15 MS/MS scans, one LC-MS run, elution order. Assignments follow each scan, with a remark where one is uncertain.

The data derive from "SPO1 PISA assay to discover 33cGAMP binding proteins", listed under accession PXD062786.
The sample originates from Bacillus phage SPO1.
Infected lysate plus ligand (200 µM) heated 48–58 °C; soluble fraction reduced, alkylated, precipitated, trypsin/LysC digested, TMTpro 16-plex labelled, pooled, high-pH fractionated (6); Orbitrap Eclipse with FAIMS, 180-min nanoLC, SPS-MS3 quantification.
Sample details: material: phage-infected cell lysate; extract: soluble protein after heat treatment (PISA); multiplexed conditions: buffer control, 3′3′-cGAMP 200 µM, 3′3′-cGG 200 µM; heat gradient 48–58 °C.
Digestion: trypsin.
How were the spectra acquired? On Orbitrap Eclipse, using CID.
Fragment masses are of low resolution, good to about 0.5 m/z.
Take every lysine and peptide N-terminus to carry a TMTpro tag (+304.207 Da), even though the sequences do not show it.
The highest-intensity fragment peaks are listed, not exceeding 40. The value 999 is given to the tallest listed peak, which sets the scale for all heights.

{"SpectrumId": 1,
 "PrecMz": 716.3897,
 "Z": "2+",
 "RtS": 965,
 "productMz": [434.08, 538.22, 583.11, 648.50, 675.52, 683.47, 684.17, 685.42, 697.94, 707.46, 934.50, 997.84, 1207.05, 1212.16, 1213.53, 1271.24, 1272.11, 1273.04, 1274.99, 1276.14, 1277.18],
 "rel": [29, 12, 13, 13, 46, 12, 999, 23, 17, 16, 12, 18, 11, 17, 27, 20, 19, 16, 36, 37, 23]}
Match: EAM[+15.9949]NQSK (confidence 0.90)
Monoisotopic mass: 1430.7685 Da | Mass error: -2.5 ppm
Peak labels:
434.08 → b1

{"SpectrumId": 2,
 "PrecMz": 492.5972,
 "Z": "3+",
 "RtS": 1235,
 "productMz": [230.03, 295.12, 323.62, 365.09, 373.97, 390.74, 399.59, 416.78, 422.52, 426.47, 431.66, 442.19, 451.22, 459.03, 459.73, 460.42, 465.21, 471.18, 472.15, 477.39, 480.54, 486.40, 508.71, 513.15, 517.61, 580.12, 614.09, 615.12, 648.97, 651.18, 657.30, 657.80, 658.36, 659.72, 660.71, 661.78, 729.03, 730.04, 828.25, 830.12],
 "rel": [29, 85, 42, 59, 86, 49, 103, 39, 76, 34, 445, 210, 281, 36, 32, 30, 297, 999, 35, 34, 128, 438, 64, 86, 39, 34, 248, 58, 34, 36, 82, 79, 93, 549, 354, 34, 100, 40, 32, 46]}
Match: HM[+15.9949]GTDYK (confidence 0.99)
Monoisotopic mass: 1474.7735 Da | Mass error: -2.6 ppm
Peak labels:
431.66 → b5^2
486.40 → parent-18^3
451.22 → y1
614.09 → y2
442.19 → b1
729.03 → y3
373.97 → b4^2
513.15 → b6^2
295.12 → b2^2
615.12 → y2+i
830.12 → y4
323.62 → b3^2
730.04 → y3+i
517.61 → y6^2

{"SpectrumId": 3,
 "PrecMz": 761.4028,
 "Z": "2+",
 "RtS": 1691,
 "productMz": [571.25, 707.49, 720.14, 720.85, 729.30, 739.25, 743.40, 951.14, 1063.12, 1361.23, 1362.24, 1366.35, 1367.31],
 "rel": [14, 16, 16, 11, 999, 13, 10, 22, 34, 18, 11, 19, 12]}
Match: TQGM[+15.9949]NVPTPTR (confidence 0.60); alternatively something else (confidence 0.40)
Peak labels: none made

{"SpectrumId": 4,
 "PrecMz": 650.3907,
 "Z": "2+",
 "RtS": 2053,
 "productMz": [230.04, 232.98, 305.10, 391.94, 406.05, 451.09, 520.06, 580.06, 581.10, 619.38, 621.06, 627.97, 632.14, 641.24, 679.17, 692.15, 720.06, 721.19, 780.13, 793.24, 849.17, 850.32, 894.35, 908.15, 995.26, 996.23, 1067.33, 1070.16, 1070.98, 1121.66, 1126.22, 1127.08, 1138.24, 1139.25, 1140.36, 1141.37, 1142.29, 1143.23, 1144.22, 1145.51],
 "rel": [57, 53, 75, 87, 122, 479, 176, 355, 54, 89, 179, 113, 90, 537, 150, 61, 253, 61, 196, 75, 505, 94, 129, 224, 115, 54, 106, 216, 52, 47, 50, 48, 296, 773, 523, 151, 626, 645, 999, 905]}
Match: SGATVEK (confidence 0.98)
Monoisotopic mass: 1298.7691 Da | Mass error: -1.7 ppm
Peak labels:
641.24 → parent-18^2
849.17 → b6
451.09 → y1
580.06 → y2
720.06 → b5
908.15 → y6
780.13 → y4
621.06 → b4
520.06 → b3
679.17 → y3
850.32 → b6+i
391.94 → b1
721.19 → b5+i
692.15 → a5
581.10 → y2+i

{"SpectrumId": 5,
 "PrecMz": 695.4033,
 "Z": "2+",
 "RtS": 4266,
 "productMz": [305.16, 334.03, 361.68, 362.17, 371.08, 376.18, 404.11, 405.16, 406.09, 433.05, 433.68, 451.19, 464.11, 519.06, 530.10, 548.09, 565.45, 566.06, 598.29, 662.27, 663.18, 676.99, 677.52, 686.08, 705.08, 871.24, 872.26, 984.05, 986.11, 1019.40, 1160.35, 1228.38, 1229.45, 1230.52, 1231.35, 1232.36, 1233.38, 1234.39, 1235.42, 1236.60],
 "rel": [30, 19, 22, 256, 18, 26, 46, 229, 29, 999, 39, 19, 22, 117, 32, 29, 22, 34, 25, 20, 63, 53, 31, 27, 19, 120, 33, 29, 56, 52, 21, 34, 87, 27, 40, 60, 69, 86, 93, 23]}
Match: VDSVSVQPVR (confidence 0.90)
Monoisotopic mass: 1388.7948 Da | Mass error: -2.0 ppm
Peak labels:
871.24 → y8
519.06 → b2
1019.40 → b7
404.11 → b1
872.26 → y8+i
376.18 → a1
598.29 → y5
371.08 → y3

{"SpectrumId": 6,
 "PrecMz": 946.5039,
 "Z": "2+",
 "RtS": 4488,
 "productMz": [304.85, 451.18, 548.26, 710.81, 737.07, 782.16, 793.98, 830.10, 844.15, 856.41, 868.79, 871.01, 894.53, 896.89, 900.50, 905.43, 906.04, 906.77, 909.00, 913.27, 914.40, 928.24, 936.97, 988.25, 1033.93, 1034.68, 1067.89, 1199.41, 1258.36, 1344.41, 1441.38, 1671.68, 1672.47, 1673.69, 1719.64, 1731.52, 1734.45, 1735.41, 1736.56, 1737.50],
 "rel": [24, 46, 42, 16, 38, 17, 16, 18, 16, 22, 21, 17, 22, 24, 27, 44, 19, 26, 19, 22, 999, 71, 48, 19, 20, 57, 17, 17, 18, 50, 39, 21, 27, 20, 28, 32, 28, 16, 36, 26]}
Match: QDM[+15.9949]YPLSSAQK (confidence 0.90)
Monoisotopic mass: 1891.0006 Da | Mass error: -3.9 ppm
Peak labels:
1344.41 → y9
451.18 → y1
548.26 → b2
737.07 → y4

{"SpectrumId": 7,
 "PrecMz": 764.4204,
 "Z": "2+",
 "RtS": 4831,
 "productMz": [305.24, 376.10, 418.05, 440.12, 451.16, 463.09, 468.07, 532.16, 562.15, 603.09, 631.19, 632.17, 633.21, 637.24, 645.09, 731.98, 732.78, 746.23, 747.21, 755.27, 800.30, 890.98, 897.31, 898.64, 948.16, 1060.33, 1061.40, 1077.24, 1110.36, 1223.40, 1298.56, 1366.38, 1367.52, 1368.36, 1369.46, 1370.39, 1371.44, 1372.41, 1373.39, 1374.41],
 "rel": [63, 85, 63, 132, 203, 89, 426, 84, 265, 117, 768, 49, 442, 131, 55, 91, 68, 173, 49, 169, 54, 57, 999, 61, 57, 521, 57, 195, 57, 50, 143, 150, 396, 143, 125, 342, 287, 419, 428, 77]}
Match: YYPYGEK (confidence 0.99)
Monoisotopic mass: 1526.8266 Da | Mass error: -0.2 ppm
Peak labels:
897.31 → y5
631.19 → b2
1060.33 → y6
468.07 → b1
562.15 → y2-18
451.16 → y1
1077.24 → b6
755.27 → parent-18^2
440.12 → a1
637.24 → y3
603.09 → a2
948.16 → b5
1061.40 → y6+i
800.30 → y4
632.17 → b2+i

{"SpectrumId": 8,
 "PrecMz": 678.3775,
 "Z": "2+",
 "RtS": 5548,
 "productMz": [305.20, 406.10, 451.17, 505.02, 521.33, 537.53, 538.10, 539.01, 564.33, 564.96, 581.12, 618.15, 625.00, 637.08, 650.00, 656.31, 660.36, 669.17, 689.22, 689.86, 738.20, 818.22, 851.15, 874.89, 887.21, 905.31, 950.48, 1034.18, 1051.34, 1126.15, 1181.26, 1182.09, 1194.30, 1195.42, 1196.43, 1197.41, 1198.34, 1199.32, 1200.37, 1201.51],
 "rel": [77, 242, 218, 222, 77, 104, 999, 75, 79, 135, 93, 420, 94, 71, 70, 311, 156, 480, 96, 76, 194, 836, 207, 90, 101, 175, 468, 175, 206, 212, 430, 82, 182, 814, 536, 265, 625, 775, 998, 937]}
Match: TVIAESFER (confidence 0.99)
Monoisotopic mass: 1354.7417 Da | Mass error: -0.9 ppm
Peak labels:
538.10 → y4
818.22 → b5
669.17 → parent-18^2
950.48 → y8
1181.26 → b8
618.15 → b3
406.10 → b1
505.02 → b2
451.17 → y3
851.15 → y7
738.20 → y6
905.31 → b6
887.21 → b6-18
689.22 → b4
1182.09 → b8+i
539.01 → y4+i
650.00 → y5-17

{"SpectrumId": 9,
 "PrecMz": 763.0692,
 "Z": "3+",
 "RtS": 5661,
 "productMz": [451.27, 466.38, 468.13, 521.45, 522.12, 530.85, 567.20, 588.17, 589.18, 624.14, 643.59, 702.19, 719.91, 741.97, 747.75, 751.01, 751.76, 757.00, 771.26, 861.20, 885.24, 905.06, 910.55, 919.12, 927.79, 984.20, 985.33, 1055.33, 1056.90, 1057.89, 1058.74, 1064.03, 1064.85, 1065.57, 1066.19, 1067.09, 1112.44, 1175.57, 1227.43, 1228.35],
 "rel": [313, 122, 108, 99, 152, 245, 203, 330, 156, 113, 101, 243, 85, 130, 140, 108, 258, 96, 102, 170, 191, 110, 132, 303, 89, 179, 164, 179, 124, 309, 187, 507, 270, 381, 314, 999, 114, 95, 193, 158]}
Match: YVGFNVQDETQNHK (confidence 0.99)
Monoisotopic mass: 2286.1890 Da | Mass error: -1.4 ppm
Peak labels:
588.17 → y2
451.27 → y1
919.12 → b13^2
530.85 → y6^2
702.19 → y3
567.20 → b2
1227.43 → b8
885.24 → b5
861.20 → y12^2
1228.35 → b8+i
589.18 → y2+i
910.55 → y13^2
1112.44 → b7
624.14 → b3
468.13 → b1
771.26 → b4
757.00 → parent-18^3

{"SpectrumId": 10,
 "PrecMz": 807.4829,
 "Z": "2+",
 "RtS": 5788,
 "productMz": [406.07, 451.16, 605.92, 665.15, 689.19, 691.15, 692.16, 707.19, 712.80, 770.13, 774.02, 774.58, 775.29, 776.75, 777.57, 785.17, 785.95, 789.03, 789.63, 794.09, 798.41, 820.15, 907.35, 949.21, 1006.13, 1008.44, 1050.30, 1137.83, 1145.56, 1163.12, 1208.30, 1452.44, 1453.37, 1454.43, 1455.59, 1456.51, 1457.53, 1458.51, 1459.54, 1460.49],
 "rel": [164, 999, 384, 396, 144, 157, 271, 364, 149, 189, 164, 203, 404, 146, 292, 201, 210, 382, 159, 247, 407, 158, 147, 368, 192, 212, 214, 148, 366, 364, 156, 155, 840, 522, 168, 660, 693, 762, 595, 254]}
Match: TAETIETIK (confidence 0.99)
Monoisotopic mass: 1612.9533 Da | Mass error: -1.3 ppm
Peak labels:
451.16 → y1
798.41 → parent-18^2
665.15 → y3
605.92 → b3
949.21 → b6
707.19 → b4
794.09 → y4
1050.30 → b7
1008.44 → y6
406.07 → b1
820.15 → b5
1208.30 → y8
907.35 → y5
689.19 → b4-18

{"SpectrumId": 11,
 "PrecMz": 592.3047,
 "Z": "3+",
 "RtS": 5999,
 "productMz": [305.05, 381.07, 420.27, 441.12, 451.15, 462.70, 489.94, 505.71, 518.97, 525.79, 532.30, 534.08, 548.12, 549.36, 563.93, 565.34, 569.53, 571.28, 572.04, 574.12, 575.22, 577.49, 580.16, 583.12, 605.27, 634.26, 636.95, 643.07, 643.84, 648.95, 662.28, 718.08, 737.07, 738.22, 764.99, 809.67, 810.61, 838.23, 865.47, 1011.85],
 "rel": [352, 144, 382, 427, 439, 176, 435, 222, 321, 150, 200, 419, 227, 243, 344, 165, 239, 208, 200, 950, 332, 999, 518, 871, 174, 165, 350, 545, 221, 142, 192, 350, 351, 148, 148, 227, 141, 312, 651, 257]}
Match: ATAGLYEQFGEER (confidence 0.90)
Monoisotopic mass: 1773.8858 Da | Mass error: +3.6 ppm
Peak labels:
643.07 → b9^2
489.94 → y4
441.12 → b6^2
636.95 → y5
718.08 → b5
569.53 → b8^2
548.12 → b3
505.71 → b7^2
605.27 → b4 or y10-18^2
634.26 → b9-18^2
764.99 → y6

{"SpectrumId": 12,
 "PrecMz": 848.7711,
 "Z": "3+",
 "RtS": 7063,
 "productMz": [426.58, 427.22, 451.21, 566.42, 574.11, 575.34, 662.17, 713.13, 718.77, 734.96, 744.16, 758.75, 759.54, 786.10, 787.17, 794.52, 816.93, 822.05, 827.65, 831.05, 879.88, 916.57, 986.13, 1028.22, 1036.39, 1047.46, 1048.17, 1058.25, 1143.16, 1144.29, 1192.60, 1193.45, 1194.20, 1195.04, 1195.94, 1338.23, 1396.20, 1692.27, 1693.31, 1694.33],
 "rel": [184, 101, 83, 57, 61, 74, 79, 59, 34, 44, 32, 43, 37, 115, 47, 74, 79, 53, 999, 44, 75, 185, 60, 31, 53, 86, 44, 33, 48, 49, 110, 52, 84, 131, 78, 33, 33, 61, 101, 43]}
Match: SSQM[+15.9949]LIQVGHDIEPDQLASR (confidence 0.90)
Monoisotopic mass: 2543.2974 Da | Mass error: -2.3 ppm
Peak labels:
786.10 → y7
451.21 → a2
879.88 → b13^2
986.13 → b15^2
787.17 → y7+i
758.75 → b11^2

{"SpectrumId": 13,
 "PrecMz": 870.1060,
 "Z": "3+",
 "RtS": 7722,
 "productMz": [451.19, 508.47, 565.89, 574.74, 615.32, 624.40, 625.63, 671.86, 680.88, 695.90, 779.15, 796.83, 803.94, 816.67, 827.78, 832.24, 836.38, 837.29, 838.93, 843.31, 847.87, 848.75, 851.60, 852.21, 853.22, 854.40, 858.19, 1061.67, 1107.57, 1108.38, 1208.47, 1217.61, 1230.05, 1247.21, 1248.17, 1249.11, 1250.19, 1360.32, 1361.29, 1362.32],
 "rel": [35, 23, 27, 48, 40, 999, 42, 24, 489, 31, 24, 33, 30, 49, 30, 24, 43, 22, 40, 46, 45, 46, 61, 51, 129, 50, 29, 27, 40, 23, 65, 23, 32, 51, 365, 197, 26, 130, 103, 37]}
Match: VQAGTSWNVIPDQAEM[+15.9949]EGTVR (confidence 0.60); alternatively something else (confidence 0.40)
Peak labels:
624.40 → y11^2
680.88 → b10^2 or y12^2
1248.17 → y11
1249.11 → y11+i
1360.32 → b10
1247.21 → b9

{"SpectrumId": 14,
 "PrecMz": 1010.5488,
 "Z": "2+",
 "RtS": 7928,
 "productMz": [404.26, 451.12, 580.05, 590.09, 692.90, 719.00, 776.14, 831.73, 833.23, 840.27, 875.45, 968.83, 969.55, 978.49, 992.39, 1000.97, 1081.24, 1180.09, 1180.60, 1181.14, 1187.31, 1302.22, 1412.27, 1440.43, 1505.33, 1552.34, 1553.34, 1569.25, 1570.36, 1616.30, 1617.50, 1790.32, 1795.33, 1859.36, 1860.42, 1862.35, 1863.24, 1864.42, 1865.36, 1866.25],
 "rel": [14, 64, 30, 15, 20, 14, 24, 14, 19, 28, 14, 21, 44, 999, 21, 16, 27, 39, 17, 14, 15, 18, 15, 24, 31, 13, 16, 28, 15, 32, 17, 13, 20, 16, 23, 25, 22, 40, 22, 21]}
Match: VGEENTFVM[+15.9949]LEK (confidence 0.90)
Monoisotopic mass: 2019.0844 Da | Mass error: -0.7 ppm
Peak labels:
451.12 → y1
580.05 → y2
840.27 → y4
1081.24 → b7
1440.43 → b10
833.23 → b5

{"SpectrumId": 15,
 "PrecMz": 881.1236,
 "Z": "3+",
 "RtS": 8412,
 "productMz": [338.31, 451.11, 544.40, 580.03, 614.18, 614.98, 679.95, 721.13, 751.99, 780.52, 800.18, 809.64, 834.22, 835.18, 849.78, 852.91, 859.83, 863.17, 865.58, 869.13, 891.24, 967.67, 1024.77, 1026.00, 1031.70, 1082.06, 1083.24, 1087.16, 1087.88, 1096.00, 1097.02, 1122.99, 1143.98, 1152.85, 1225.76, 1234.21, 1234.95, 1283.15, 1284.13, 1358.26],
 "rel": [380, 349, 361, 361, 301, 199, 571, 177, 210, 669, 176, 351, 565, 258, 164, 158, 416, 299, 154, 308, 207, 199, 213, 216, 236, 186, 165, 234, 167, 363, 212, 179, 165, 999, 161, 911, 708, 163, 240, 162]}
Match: SSEIIGPVSAINSGSQTEELYR (confidence 0.90)
Monoisotopic mass: 2640.3567 Da | Mass error: -2.9 ppm
Peak labels:
1152.85 → b20^2
1234.21 → b21^2
780.52 → b13^2
679.95 → b11^2
834.22 → b5
1096.00 → b19^2
580.03 → y4
451.11 → y3
835.18 → b5+i
1031.70 → b18^2
1087.16 → b19-18^2 or b8
891.24 → b6
1082.06 → y20^2 or y9
721.13 → b4
1283.15 → y11
852.91 → b15^2